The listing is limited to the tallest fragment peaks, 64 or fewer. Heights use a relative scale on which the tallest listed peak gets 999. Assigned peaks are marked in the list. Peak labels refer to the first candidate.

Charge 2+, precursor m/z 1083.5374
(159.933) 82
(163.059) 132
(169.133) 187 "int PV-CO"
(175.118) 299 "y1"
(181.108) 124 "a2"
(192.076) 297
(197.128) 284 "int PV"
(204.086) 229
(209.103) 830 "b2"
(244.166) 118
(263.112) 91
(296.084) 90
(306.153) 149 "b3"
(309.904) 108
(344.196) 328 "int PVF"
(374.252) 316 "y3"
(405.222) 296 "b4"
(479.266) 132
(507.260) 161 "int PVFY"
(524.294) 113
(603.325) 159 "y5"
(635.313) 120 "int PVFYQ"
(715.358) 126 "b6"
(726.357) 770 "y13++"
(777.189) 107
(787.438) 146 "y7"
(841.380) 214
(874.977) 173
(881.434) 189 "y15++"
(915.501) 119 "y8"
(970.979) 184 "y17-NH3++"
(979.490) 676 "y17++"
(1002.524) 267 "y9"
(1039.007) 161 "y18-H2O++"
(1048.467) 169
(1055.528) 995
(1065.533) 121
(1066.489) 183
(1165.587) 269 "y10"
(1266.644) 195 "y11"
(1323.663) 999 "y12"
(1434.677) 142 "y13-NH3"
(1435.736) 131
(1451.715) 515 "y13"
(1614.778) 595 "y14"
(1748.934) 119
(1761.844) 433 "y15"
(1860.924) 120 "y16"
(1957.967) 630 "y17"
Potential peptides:
1) AHPVFYQGTYSQALNDAKR | near certain
Mods: none
Elemental formula: C97H144N28O29
Precursor mass error: -2.4 ppm
Matched intensity: 73%
Protein match: FAS-associated factor 2 (FAF2, Q96CS3)
Location: 150-168
Organism: Homo sapiens
Measured neutral mass: 2165.060 Da
Residues whose order the peaks leave open: A1-H2, A13-L14, N15-D16, A17-K18

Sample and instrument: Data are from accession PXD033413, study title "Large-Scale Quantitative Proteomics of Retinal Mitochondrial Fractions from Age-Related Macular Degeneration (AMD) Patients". The sample derives from Homo sapiens. The sample: material: retinal pigment epithelium, organelle-enriched fraction; clinical group: early AMD (Minnesota Grading System stage 2). Peptides were generated by digestion with trypsin. The mass spectrometer used for acquisition was Orbitrap Fusion Lumos.